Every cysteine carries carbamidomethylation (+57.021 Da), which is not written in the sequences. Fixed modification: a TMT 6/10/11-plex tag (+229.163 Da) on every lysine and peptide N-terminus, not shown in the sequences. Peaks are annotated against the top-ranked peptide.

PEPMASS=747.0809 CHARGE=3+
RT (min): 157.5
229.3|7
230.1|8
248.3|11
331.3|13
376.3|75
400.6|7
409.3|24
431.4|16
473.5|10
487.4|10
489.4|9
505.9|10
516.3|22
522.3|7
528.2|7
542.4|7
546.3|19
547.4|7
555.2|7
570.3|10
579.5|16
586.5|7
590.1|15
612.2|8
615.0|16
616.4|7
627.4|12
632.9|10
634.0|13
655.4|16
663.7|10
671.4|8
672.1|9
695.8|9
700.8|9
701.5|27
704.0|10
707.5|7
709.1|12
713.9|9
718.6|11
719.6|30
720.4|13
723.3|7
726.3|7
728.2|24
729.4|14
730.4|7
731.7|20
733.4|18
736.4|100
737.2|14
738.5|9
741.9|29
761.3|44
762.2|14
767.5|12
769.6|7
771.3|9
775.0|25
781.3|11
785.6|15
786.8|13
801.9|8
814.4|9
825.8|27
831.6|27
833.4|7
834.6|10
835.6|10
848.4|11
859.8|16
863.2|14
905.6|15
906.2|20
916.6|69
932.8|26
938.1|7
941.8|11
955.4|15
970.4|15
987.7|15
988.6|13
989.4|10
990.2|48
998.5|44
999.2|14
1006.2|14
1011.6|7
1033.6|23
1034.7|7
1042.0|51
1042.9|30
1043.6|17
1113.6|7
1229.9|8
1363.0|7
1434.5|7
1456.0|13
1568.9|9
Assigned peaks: 376.3 y_1, 719.6 y_4, 713.9 y_10++, 905.6 y_14++, 955.4 y_15++, 331.3 b_1, 487.4 b_3, 586.5 b_4, 814.4 b_6, 505.9 b_8++, 579.5 b_9++, 761.3 b_12++, 825.8 b_13++, 932.8 b_15++, 701.5 y_4-H2O, 570.3 b_9-H2O++, 720.4 y_4 13C
Proposed sequence: TVGVNNPVFLLDEVDK, carrying a sodium ion in place of a proton (+21.982 Da) at an undetermined site, 90%
From protein: Lon protease homolog 2, peroxisomal (Lonp2, Q9DBN5); Position in protein: 431-446

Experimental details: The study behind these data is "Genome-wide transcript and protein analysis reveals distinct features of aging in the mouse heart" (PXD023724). The specimen is from Mus musculus. Cross-sectional aging study of hearts from genetically diverse Diversity Outbred mice at 6, 12 and 18 months of age, combining transcriptome and TMT proteome data to find age-related changes and genetic loci modulating them. Ten mice of mixed age and sex were labelled per TMT 10-plex batch, and each batch was fractionated. Recorded for this sample: strain: Diversity Outbred; material: heart; mixed in run: 10 mice of ages 6, 12 and 18 months, both sexes. The peptides come from proteins digested with trypsin. Data were collected with CID fragmentation on Orbitrap Fusion. Low-resolution MS/MS; allow 0.5 m/z on fragment masses.